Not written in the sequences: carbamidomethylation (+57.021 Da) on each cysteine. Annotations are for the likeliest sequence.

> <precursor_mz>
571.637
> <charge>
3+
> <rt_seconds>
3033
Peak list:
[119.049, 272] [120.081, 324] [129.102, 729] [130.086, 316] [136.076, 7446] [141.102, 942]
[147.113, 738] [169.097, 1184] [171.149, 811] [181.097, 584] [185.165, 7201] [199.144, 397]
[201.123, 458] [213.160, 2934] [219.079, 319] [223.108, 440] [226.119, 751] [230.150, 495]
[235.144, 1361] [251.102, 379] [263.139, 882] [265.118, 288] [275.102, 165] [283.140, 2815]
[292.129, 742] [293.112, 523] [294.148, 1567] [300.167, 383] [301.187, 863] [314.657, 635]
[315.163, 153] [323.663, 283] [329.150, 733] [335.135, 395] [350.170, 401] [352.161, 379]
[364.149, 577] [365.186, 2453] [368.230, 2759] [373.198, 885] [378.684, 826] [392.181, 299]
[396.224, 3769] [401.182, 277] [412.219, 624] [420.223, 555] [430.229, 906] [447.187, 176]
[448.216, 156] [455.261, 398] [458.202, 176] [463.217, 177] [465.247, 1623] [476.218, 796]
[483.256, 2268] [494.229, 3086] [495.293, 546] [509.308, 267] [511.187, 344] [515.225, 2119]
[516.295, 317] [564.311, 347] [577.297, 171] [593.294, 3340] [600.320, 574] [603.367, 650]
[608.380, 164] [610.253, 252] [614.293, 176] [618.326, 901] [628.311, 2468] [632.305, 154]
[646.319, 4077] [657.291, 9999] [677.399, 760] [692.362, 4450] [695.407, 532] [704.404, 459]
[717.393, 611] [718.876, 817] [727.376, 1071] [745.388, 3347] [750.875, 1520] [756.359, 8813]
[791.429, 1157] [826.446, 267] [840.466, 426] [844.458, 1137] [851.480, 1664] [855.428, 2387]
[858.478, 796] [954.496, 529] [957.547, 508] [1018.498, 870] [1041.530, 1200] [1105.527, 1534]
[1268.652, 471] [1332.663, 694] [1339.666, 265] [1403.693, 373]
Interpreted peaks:
ion	m/z
y1-H2O	129.102
y1-NH3	130.086
imm. Y	136.076
PA-CO internal	141.102
y1	147.113
PA internal	169.097
VV-CO internal	171.149
a2	185.165
VV internal	199.144
IS internal	201.123
b2	213.160
AM[+15.9949] internal	219.079
SY-CO internal	223.108
PAG internal	226.119
y2-CH4SO	230.150
YV-CO internal	235.144
SY internal	251.102
YV internal	263.139
YE-CO internal	265.118
YE-H2O internal	275.102
PAGG internal	283.140
YE internal	293.112
y2	294.148
y3-CH4SO	301.187
y5^2+	329.150
SYV internal	350.170
YEA internal	364.149
y3	365.186
y6^2+	378.684
VYE internal	392.181
PAGGI internal	396.224
y4-CH4SO	430.229
VYEA internal	463.217
y4-H2O	476.218
PAGGIS internal	483.256
y4	494.229
b6	495.293
YEAM[+15.9949] internal	511.187
y5-CH4SO	593.294
b7	608.380
y5	657.291
b8-H2O	677.399
y6-CH4SO	692.362
b8	695.407
y14-CH4SO^2+	718.876
y14^2+	750.875
y6	756.359
y7-CH4SO	791.429
b9-H2O	840.466
y7	855.428
b9	858.478
y8-CH4SO	954.496
b10	957.547
y8	1018.498
y9-CH4SO	1041.530
y9	1105.527
y12-CH4SO	1268.652
y12	1332.663
y13	1403.693
Call: VLPAGGISYVVYEAM[+15.9949]K (99%)
Molecular formula: C79H125N17O23S
Calculated mass: 1711.8855 Da
Intensity explained: 74%
Protein match: Mitochondrial carrier protein SCaMC-3L (SLC25A41, Q8N5S1)
Residues: 350-365
Species: Homo sapiens

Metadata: The sample is from Homo sapiens. enzyme=trypsin. Fragmentation technique: HCD.